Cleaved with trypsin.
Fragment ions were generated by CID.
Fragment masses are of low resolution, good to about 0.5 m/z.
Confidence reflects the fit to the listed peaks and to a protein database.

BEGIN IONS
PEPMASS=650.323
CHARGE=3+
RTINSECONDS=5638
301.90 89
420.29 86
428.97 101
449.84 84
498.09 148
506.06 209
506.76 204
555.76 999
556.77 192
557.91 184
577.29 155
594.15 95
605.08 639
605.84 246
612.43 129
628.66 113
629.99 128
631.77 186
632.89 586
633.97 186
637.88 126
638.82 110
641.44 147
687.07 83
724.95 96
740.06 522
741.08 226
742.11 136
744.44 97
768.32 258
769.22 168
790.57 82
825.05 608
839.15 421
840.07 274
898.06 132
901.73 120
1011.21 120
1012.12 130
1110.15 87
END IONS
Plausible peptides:
1. DPESQVLELVVYDWEK, probability 0.99
Mods: none; Monoisotopic mass: 1947.9466 Da; Matched intensity: 49%; Bonds covered: 8 of 15; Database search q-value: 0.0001; Order not fixed by the main ion series: D1-S4, Q5-E8, W14-E15
Explained peaks:
ion	m/z
b4	428.97
b8++	449.84
b9++	506.06
b10++	555.76
y4	577.29
b11++	605.08
b12++	687.07
y5	740.06
y5 M+1	741.08
b13++	744.44
y6	839.15
y6 M+1	840.07
b8	898.06
b15++	901.73
b9	1011.21
b10	1110.15